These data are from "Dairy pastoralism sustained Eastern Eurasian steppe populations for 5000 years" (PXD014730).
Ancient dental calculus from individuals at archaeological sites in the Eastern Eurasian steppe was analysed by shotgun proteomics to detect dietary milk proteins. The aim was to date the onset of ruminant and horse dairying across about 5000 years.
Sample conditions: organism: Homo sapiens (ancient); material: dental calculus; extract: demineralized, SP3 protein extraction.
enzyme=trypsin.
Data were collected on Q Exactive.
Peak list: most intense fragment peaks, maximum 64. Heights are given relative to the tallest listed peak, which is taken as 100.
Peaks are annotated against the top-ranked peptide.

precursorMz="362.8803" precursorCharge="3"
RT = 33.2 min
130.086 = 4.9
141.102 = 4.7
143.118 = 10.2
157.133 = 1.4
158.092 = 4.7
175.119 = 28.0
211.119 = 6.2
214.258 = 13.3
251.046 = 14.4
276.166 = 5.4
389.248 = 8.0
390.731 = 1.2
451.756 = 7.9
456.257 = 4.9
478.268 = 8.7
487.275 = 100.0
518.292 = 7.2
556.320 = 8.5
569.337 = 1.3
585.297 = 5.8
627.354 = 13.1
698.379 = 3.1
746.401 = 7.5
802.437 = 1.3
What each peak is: 157.133 a2; 158.092 y1-NH3; 175.119 y1; 276.166 y2; 389.248 y3; 451.756 y7^2; 456.257 int ARVE; 478.268 y8-H2O^2; 487.275 y8^2; 518.292 y4; 569.337 b5; 698.379 b6; 746.401 y6
Candidate: IARVEELTR
Confidence in the match: very high
Mods: none
Formula: C46H83N15O15
Calculated monoisotopic mass: 1085.6193 Da
Backbone bonds with an ion: 7 of 8
Neutral mass: 1085.619 Da